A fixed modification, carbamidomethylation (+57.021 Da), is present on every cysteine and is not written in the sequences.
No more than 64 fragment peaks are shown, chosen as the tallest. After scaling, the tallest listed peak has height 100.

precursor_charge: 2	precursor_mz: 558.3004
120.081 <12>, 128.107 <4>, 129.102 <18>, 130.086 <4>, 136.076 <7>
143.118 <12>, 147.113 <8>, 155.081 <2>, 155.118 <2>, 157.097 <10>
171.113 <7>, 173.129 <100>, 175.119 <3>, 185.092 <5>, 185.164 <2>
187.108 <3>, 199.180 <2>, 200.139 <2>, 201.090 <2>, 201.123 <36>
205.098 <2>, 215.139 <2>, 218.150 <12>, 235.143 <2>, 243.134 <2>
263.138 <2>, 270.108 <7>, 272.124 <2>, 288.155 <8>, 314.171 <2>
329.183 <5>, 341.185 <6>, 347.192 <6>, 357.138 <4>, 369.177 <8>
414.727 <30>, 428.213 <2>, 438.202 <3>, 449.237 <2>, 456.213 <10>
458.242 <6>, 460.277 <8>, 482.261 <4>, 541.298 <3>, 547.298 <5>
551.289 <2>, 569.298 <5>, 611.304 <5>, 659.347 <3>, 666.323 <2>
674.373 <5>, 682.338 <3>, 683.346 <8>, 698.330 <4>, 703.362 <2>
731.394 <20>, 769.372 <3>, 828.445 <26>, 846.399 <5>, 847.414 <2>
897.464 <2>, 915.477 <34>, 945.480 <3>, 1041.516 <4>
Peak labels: 147.113 y1 +K, 218.150 y2 +A, 347.192 y3 +E, 460.277 y4 +I, 674.373 y6 +DV, 731.394 y7 +G, 828.445 y8 +P, 414.727 y8++, 915.477 y9 +S, 458.242 y9++, 201.123 b2 +TV, 288.155 b3 +S, 129.102 y1-H2O, 130.086 y1-NH3, 200.139 y2-H2O, 329.183 y3-H2O, 897.464 y9-H2O, 449.237 y9-H2O++, 173.129 a2, 155.081 internal-PG, 157.097 internal-SP-CO, 185.092 internal-SP, 187.108 internal-VS, 215.139 internal-IE-CO, 243.134 internal-IE, 270.108 internal-PGD, 272.124 internal-GDV, 314.171 internal-IEA, 341.185 internal-VSPG, 357.138 internal-SPGD, 369.177 internal-PGDV, 482.261 internal-PGDVI, 611.304 internal-PGDVIE
Ranking:
* TVSPGDVIEAK (99%)
Share of listed intensity explained: 76%
Bond coverage: 8 of 10
Precursor neutral mass: 1114.586 Da
Residues the ladder does not order: T1-V2, D6-V7

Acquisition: Conditions of this sample: organism: Metallosphaera javensis and Candidatus Micrarchaeota ARM-1; material: whole cells; treatment: co-culture with symbiont ARM-1. The peptides come from proteins digested with trypsin. Measured on Orbitrap Exploris 480 (HCD).